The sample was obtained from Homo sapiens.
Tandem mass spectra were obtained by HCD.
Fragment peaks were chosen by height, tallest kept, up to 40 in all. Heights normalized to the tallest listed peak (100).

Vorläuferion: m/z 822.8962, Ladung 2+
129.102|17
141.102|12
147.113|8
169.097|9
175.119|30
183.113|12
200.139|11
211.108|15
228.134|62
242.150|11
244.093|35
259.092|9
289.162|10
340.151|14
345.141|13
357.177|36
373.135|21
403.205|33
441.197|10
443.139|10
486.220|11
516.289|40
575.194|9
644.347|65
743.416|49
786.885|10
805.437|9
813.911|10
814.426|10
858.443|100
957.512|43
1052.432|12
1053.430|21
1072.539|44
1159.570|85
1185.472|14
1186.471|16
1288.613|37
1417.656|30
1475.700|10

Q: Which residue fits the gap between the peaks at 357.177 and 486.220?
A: A residue mass of 129.043, that of glutamate (E), matches the observed gap of 129.043.

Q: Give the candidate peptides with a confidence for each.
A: INEESDVDVQLNNR [0.99]

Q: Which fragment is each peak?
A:
ion	m/z
y7	858.44
y10	1159.57
y5	644.35
b2	228.13
y6	743.42
y9	1072.54
y8	957.51
y4	516.29
y11	1288.61
b3	357.18
int. NE	244.09
y3	403.21
y1	175.12
y12	1417.66
int. NEE	373.14
b2-NH3	211.11
b3-NH3	340.15
int. QL	242.15
b4	486.22
a2	200.14
y2	289.16
int. EE	259.09

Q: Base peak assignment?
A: m/z 858.443 is identified as y7, representing the last 7 residues (DVQLNNR), charge 1+.